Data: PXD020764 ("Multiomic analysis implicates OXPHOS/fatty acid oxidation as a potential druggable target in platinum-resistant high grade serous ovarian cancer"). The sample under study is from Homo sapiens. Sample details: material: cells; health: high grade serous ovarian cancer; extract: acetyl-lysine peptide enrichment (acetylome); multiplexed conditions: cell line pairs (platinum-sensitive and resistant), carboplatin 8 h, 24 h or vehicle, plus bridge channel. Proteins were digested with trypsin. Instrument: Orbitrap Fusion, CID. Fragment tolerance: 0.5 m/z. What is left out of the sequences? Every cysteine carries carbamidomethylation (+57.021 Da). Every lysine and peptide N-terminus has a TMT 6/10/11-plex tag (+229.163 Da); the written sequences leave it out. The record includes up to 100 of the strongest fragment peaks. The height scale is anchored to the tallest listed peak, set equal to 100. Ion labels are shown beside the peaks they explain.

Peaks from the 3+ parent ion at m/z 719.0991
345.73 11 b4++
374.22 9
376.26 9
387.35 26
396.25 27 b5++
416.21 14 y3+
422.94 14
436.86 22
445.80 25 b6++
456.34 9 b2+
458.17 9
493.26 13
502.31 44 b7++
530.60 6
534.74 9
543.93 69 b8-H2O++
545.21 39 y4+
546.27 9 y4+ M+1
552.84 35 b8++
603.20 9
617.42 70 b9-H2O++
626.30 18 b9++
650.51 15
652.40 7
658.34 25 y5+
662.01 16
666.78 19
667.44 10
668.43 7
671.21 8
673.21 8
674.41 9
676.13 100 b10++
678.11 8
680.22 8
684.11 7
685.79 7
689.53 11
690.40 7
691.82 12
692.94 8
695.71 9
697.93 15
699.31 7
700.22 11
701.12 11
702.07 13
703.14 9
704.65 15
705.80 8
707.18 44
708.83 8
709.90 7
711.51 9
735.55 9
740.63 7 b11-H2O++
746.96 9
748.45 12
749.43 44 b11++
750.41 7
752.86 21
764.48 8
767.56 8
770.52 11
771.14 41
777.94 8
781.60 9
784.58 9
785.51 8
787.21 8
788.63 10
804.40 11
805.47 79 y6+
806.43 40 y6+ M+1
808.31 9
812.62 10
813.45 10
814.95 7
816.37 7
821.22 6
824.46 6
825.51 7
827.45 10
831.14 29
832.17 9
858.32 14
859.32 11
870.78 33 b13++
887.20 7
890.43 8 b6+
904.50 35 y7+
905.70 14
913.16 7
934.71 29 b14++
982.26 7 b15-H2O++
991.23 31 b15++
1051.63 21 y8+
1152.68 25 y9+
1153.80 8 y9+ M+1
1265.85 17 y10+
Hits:
* LIPHTVLTFVFLEQLR (firm)
Mods: only the fixed ones
Elemental formula: C101[13C]4H168N23[15N]O24
Mass error: -0.6 ppm
Bonds covered: 13 of 15
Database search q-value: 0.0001
Source protein: Mitochondrial dicarboxylate carrier (SLC25A10, Q9UBX3)
Species: Homo sapiens
Neutral mass: 2154.275 Da